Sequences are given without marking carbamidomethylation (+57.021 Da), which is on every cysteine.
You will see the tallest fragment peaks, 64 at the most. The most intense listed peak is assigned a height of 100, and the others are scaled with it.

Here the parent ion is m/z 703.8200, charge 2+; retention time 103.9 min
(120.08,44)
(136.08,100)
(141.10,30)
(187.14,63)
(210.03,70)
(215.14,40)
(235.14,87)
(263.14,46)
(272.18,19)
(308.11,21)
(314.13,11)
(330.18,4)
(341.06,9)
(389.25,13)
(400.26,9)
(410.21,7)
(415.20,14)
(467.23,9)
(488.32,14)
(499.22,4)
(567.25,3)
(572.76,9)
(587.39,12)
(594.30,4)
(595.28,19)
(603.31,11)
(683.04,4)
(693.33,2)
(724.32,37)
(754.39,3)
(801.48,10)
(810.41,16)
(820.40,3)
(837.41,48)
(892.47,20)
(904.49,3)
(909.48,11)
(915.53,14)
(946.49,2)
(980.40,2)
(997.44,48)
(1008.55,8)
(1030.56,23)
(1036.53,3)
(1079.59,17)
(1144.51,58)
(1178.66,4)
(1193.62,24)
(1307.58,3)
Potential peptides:
1. VYFCLEQYER, 99%
Precursor error: -5.8 ppm
Intensity explained: 52%
Bond coverage: 7 of 9
From protein: 26S proteasome non-ATPase regulatory subunit 1 (rpn-2, Q18115)
Position in protein: 84-93
Observed mass: 1405.625 Da
Interpreted peaks: y3 +YER 467.23, y4 +Q 595.28, y5 +E 724.32, y6 +L 837.41, y7 +C 997.44, y7^2 499.22, y8 +F 1144.51, y8^2 572.76, y9 +Y 1307.58, b2 +VY 263.14, b3 +F 410.21, a2 235.14, internal FC 308.11, immonium F 120.08, immonium Y 136.08
Probably mixed in: TLYDNVDVVTIR [z=2] - b2 215.14, y3 389.25, y4 488.32, y5 587.39, y7 801.48, y8 915.53, y9 1030.56, y10 1193.62

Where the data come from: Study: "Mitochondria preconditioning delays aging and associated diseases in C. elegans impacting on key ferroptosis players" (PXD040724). The analysed material came from Caenorhabditis elegans. Sample conditions: material: whole worms; extract: tryptic digest of worm lysate. Digestion was done with trypsin. Acquired on Q Exactive.